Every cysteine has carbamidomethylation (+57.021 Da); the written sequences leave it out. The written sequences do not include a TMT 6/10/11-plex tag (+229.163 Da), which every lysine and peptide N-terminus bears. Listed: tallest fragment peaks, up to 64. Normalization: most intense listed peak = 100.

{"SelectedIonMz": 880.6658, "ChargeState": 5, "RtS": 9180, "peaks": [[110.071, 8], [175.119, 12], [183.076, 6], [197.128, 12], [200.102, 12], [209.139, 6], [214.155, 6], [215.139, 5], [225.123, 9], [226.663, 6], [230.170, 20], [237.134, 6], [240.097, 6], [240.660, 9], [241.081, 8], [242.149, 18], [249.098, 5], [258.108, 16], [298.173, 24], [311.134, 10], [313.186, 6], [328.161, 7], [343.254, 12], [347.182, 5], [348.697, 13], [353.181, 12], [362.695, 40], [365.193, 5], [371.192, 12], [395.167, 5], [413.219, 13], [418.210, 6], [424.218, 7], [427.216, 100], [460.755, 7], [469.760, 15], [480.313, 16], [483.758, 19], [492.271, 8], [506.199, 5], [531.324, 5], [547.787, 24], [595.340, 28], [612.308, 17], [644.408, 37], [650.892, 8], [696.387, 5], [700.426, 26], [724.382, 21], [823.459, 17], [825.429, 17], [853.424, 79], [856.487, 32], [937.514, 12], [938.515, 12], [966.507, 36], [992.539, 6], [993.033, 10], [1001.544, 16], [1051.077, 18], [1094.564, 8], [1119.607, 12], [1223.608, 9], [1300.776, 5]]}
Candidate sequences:
#1 LHDEEIQELQAQIQEQHVQIDMDVSKPDLTAALR (confidence 99%)
Modifications: only the fixed ones
Calculated monoisotopic mass: 4398.2895 Da
Share of listed intensity explained: 88%
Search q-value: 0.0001
Observed mass: 4398.293 Da
Order not fixed by the main ion series: L9-Q16, I20-D21, M22-D23, S25-K26, P27-D28, T30-L33
Assigned peaks: b(5)^2 = 427.216, b(5) = 853.424, b(4)^2 = 362.695, y(6) = 644.408, b(6) = 966.507, y(8) = 856.487, b(3) = 595.340, y(11)^2 = 700.426, b(3)^2 = 298.173, b(7)^2 = 547.787, b(4) = 724.382, intact tag = 230.170, b(6)^2 = 483.758, int. IQ = 242.149, y(17)^2 = 1051.077, y(13)^2 = 823.459, b(8)^2 = 612.308, a(5) = 825.429, int. QE = 258.108, y(16)^2 = 1001.544, b(2) = 480.313, y(1) = 175.119, b(1) = 343.254, a(6) = 938.515, y(15)^2 = 937.514, int. QA = 200.102, int. EIQ = 371.192, int. EIQ-H2O = 353.181, y(18)^2 = 1119.607, int. LT-H2O = 197.128, y(16)-NH3^2 = 993.033, b(2)^2 = 240.660, b(8) = 1223.608, y(10)^2 = 650.892, imm H = 110.071, b(7) = 1094.564, int. QAQ = 328.161, b(5)-H2O^2 = 418.210, int. HV-CO = 209.139, int. QE-H2O = 240.097, y(16)-H2O^2 = 992.539, int. HV = 237.134, int. LQA = 313.186, int. IQ-CO = 214.155, y(10) = 1300.776, y(5) = 531.324, int. QHV = 365.193, int. LT = 215.139, int. EQH = 395.167, a(4) = 696.387

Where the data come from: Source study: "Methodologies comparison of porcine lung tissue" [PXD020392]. The material is from Sus scrofa domesticus. Proteins were proteolysed with trypsin. Acquired on Orbitrap Fusion Lumos with HCD.